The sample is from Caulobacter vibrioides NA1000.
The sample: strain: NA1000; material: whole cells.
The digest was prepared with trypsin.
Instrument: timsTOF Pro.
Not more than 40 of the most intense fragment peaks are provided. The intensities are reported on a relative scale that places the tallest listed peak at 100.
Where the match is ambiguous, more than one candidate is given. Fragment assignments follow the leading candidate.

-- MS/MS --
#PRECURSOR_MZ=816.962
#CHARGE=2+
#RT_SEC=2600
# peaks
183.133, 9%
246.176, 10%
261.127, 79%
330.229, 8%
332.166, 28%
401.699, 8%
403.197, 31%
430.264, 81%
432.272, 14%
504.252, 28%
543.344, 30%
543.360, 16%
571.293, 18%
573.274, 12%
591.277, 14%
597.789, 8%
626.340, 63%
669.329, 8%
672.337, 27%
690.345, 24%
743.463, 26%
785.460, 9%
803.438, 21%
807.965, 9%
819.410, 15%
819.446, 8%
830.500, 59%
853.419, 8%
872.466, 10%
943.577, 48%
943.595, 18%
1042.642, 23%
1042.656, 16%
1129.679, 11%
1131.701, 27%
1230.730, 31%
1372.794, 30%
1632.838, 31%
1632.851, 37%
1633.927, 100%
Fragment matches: y2 +VK at 246.176, y4 +PS at 430.264, y5 +L at 543.344, y7 +SI at 743.463, y8 +S at 830.500, y9 +L at 943.577, y10 +V at 1042.656, y11 +S at 1129.679, y12 +T at 1230.730, y14 +AA at 1372.794, b2 +LM(+15.99) at 261.127, b3 +A at 332.166, b4 +A at 403.197, b5 +T at 504.252, b6 +S at 591.277, b7 +V at 690.345, b8 +L at 803.438, b6-H2O at 573.274, b7-H2O at 672.337, b9-H2O at 872.466, precursor-H2O++ at 807.965
Candidates:
#1 LM(+15.99)AATSVLSSILPSVK	99%
Elemental formula: C72H129N17O23S; Calculated monoisotopic mass: 1631.9168 Da; Bonds covered: 11 of 15; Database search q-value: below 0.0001; Measured neutral mass: 1631.909 Da